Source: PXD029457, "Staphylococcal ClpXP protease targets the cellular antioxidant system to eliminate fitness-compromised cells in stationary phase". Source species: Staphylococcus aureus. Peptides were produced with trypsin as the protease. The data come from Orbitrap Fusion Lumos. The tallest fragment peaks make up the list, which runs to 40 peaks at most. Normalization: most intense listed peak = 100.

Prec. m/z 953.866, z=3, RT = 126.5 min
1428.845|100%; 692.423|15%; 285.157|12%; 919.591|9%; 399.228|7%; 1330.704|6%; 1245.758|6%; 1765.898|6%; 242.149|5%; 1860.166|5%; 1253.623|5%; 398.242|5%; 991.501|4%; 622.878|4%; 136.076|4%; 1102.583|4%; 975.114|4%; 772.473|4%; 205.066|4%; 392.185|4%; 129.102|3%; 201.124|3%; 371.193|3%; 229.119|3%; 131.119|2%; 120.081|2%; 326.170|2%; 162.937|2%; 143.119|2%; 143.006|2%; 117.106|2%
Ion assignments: y6 692.423 | y8 +VK 919.591 | y11²⁺ +PLD 622.878 | y13 +PS 1428.845 | b3 +GVQ 285.157 | b4 +L 398.242 | a2 129.102 | internal LD-CO 201.124 | internal LD 229.119 | internal QL 242.149 | internal IDY 392.185 | internal LDAV 399.228 | imm(Y) 136.076
Rank 1: GVQLMLDAVIDYLPSPLDVKPIIGHR, probability 60%; something else, probability 40%